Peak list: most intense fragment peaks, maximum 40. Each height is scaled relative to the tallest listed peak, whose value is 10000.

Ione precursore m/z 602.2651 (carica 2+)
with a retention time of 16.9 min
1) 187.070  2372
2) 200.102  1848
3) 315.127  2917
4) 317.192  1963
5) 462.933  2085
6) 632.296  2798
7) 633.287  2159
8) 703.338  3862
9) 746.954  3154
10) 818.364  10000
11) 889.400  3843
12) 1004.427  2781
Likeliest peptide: AGADADAEADAAR
Match probability: 0.99
Competing matches: none
Mods: none; Calculated mass: 1202.5164 Da; Mass error: -0.6 ppm; Matched intensity: 81%; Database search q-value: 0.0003; Stretches of unproven order: A1-A3, E8-D10, A11-R13
Peak assignments: 187.070 internal AD, 200.102 b3, 315.127 b4, 317.192 y3, 632.296 y6, 703.338 y7, 818.364 y8, 889.400 y9, 1004.427 y10

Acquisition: Peptides were generated by digestion with trypsin. Tandem mass spectra were obtained on Q Exactive.